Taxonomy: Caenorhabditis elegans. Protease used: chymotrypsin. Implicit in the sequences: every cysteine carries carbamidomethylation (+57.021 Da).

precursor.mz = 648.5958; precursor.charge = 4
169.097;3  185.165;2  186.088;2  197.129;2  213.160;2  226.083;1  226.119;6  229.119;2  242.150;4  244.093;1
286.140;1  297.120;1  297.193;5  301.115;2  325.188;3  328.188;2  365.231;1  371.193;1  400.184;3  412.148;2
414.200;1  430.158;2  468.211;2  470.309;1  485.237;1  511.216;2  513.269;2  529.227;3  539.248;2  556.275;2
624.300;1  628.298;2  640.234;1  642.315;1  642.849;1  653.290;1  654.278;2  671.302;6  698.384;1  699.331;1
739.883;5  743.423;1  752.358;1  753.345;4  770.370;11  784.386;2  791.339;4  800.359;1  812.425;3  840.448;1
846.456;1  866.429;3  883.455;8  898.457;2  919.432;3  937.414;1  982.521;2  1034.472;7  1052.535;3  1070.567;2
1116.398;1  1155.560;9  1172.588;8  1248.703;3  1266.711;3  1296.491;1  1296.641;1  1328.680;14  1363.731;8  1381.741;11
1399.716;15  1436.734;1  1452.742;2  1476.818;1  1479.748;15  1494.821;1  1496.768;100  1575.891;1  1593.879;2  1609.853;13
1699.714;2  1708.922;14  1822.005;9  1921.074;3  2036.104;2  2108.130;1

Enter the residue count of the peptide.
Peptide length = 25 residues.

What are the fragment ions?
- 791.339: y7+
- 919.432: y8+
- 1172.588: y10+
- 1328.680: y12+
- 1399.716: y13+
- 1496.768: y14+
- 1609.853: y15+
- 1708.922: y16+
- 1822.005: y17+
- 1921.074: y18+
- 2036.104: y19+
- 242.150: b3+
- 371.193: b4+
- 485.237: b5+
- 556.275: b6+
- 671.302: b7+
- 770.370: b8+
- 883.455: b9+
- 982.521: b10+
- 1155.560: y10-NH3+
- 1479.748: y14-NH3+
- 739.883: y14-H2O++
- 846.456: y16-NH3++
- 468.211: b5-NH3+
- 539.248: b6-NH3+
- 653.290: b7-H2O+
- 654.278: b7-NH3+
- 752.358: b8-H2O+
- 753.345: b8-NH3+
- 866.429: b9-NH3+
- 169.097: internal PA
- 185.165: internal VI-CO
- 186.088: internal NA
- 197.129: internal VP
- 213.160: internal VI
- 226.083: internal EN-H2O
- 226.119: internal PAG
- 229.119: internal VE
- 244.093: internal EN
- 286.140: internal ADV
- 301.115: internal NAD
- 325.188: internal PAGV
- 328.188: internal DVI
- 400.184: internal NADV
- 414.200: internal AVEN
- 430.158: internal ENAD

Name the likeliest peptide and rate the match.
AAVENADVIVIPAGVPRKPGMTRDD, 99%